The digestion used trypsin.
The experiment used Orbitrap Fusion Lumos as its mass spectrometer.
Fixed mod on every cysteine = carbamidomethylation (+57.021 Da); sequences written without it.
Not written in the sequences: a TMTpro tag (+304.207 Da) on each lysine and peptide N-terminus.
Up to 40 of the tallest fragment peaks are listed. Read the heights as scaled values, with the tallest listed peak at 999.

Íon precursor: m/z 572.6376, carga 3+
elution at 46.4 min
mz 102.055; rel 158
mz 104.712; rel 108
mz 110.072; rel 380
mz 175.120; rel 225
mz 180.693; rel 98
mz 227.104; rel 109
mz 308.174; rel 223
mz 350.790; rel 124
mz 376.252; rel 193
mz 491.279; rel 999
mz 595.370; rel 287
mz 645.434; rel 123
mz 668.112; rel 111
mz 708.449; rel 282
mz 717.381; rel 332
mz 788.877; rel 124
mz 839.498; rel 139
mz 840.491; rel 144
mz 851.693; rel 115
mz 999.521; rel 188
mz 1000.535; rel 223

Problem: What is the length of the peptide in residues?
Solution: A total of 12 residues.

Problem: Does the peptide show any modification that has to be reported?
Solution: No.

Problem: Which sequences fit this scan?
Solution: ADPECMLGHLLR
Reliability: secure

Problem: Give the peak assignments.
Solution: immonium E 102.055, immonium H 110.072, y1 175.120, internal PE 227.104, internal LGH 308.174, b1 376.252, b2 491.279, y5 595.370, y6 708.449, b4 717.381, y7 839.498, y8 999.521

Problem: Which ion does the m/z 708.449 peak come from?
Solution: m/z 708.449 is y6: the last 6 residues (LGHLLR), charge 1+.